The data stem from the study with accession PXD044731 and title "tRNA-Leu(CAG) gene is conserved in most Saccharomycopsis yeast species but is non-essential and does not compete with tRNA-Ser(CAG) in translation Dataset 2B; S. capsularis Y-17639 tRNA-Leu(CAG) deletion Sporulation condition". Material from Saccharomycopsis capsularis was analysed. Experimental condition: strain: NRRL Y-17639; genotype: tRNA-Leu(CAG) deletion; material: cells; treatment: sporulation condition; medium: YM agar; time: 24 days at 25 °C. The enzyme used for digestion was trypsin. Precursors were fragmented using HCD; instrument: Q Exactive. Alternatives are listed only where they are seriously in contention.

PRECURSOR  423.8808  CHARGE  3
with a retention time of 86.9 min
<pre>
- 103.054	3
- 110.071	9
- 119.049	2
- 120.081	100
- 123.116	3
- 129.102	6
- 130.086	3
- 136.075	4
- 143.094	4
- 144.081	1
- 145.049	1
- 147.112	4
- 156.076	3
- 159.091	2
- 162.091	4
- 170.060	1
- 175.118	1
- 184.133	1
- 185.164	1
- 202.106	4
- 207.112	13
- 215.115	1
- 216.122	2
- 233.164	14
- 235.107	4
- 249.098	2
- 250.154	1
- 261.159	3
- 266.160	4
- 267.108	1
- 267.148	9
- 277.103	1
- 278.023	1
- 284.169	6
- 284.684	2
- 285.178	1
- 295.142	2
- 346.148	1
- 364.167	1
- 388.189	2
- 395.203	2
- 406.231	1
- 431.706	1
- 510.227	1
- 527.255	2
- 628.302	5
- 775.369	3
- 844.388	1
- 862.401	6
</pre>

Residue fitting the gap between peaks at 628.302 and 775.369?
The distance between the peaks is 147.067, which fits the residue mass of phenylalanine (F), 147.068.

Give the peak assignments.
- 110.071: H immonium
- 120.081: F immonium
- 129.102: y1-H2O+
- 130.086: y1-NH3+
- 147.112: y1+
- 207.112: y3++
- 233.164: a2+
- 235.107: internal FS
- 249.098: internal EH-H2O
- 261.159: b2+
- 266.160: y2-H2O+
- 267.108: internal EH
- 267.148: internal FF-CO
- 284.169: y2+
- 295.142: internal FF
- 388.189: y6++
- 395.203: y3-H2O+
- 431.706: y7++
- 510.227: y4-NH3+
- 527.255: y4+
- 628.302: y5+
- 775.369: y6+
- 844.388: y7-H2O+
- 862.401: y7+

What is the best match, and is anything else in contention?
LFFSFTNEHK (99%)